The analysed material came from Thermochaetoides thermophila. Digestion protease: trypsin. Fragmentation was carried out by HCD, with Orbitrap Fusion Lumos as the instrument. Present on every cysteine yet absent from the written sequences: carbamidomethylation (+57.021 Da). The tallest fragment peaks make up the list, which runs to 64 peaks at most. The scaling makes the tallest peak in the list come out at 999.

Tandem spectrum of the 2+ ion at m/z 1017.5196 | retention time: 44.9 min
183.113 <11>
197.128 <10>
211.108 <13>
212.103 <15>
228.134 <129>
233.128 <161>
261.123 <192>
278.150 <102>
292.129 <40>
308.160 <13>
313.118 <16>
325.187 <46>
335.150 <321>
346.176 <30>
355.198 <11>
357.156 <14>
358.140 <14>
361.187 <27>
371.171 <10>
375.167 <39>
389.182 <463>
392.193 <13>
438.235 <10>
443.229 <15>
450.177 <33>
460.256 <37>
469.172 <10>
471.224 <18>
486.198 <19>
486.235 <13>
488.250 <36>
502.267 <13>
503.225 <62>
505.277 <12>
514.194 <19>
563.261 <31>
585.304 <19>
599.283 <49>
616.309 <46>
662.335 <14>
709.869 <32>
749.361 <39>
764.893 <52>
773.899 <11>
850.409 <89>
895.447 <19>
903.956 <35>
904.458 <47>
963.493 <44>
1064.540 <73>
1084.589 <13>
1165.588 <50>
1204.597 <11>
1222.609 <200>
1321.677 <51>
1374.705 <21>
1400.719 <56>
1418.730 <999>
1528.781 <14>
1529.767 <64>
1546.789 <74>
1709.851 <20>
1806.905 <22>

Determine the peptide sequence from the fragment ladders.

Precursor m/z = 1017.5196, charge = 2+, neutral mass = 2033.025 Da.

From the C-terminus, the y series, with water plus one proton (19.018) as its origin:
y2 335.150: +316.132 = a gap, perhaps C(+57.02) + R
y3 450.177: +115.027 = D
y4 563.261: +113.084 = L/I
y5 662.335: +99.074 = V
y6 749.361: +87.026 = S
y7 850.409: +101.048 = T
y8 963.493: +113.084 = L/I
y9 1064.540: +101.047 = T
y10 1165.588: +101.048 = T
y11 1222.609: +57.021 = G
y12 1321.677: +99.068 = V
y13 1418.730: +97.053 = P
y14 1546.789: +128.059 = Q
y15 1709.851: +163.062 = Y
y16 1806.905: +97.054 = P
From the last y ion to the intact peptide (MH+): 227.13 = a gap, perhaps A + R, or L/I + N, or Q + V

b ions read from the N-terminal end; the starting point is a proton (1.007):
b2 228.134: +227.127 = a gap, perhaps A + R, or L/I + N, or Q + V
b3 325.187: +97.053 = P
b4 488.250: +163.063 = Y
b5 616.309: +128.059 = Q

Putting the steps together: [227.127 Da]PYQPVGTTLTSVLD[316.132 Da]. This is not a full sequence. L stands for leucine or isoleucine, which have the same mass.

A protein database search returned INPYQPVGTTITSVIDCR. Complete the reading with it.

IN accounts for the 227.127 gap (calc. 227.127).
C(+57.02)R accounts for the 316.132 gap (calc. 316.132).
Total: 2033.025 Da calculated, 2033.025 Da from the precursor.

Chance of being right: 0.99
Fragment annotation: 197.13 -> PV internal; 211.11 -> b2-NH3; 212.10 -> NP internal; 228.13 -> b2; 233.13 -> PY-CO internal; 261.12 -> PY internal; 292.13 -> YQ internal; 308.16 -> b3-NH3; 325.19 -> b3; 335.15 -> y2; 355.20 -> PVGT internal; 375.17 -> NPY internal; 389.18 -> PYQ internal; 450.18 -> y3; 460.26 -> a4; 471.22 -> b4-NH3; 486.24 -> PYQP internal; 488.25 -> b4; 503.23 -> NPYQ internal; 563.26 -> y4; 585.30 -> PYQPV internal; 599.28 -> b5-NH3; 616.31 -> b5; 662.34 -> y5; 709.87 -> y13²⁺; 749.36 -> y6; 764.89 -> y14-H2O²⁺; 773.90 -> y14²⁺; 850.41 -> y7; 895.45 -> y16-NH3²⁺; 903.96 -> y16²⁺; 904.46 -> y16²⁺+i; 963.49 -> y8; 1064.54 -> y9; 1165.59 -> y10; 1204.60 -> y11-H2O; 1222.61 -> y11; 1321.68 -> y12; 1400.72 -> y13-H2O; 1418.73 -> y13; 1528.78 -> y14-H2O; 1529.77 -> y14-NH3; 1546.79 -> y14; 1709.85 -> y15; 1806.91 -> y16